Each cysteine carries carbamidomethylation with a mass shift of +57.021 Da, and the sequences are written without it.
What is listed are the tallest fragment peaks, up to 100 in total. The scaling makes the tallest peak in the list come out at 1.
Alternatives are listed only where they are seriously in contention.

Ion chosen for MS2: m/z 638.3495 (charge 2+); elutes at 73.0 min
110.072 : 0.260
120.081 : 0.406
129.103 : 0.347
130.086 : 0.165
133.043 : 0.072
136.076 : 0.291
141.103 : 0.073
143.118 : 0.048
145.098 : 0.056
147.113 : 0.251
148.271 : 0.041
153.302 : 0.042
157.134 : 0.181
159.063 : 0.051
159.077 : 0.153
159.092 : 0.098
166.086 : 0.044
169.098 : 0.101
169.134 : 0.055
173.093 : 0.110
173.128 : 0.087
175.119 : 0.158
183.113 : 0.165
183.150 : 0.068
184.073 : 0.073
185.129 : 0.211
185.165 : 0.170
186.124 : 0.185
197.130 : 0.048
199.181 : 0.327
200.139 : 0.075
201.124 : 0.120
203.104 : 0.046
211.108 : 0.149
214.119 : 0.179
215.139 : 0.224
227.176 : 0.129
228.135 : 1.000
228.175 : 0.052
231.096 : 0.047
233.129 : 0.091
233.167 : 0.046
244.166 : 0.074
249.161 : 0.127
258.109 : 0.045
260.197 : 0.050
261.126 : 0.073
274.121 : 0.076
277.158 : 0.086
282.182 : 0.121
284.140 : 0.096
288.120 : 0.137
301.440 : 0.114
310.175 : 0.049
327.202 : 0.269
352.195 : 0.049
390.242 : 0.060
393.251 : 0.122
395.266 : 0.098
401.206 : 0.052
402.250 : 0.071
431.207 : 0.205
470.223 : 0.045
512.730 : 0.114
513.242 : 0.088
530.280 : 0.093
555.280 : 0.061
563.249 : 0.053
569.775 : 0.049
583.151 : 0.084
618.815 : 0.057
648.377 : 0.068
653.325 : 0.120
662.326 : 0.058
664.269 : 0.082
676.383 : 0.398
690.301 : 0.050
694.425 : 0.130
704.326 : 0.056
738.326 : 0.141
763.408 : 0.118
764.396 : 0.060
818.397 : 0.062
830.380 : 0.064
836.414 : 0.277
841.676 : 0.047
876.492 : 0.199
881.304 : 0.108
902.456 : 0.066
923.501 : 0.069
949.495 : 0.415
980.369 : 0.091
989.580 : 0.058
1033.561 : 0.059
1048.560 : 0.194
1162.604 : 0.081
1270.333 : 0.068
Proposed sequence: INVLCPWFVK - 0.99
Elemental formula: C62H94N14O13S; Theoretical neutral mass: 1274.6846 Da; Explained intensity: 38%; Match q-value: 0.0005; Order not fixed by the main ion series: P6-W7, F8-V9
Peak labels:
immonium F 120.081
y1-H2O 129.103
y1-NH3 130.086
immonium C(cam) 133.043
y1 147.113
immonium W 159.092
a2 200.139
b2-NH3 211.108
b2 228.135
b3-NH3 310.175
b3 327.202
y3 393.251
internal-PWF 431.207
internal-PWFV 530.280
y5 676.383
y6 836.414
y7 949.495
y8 1048.560
y9 1162.604

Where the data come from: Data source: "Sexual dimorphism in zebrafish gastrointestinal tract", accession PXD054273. Sample source (organism): Danio rerio. Recorded for this sample: material: gastrointestinal tract. Digestion protease: trypsin. Instrument used: Q Exactive HF. Fragmentation used: HCD.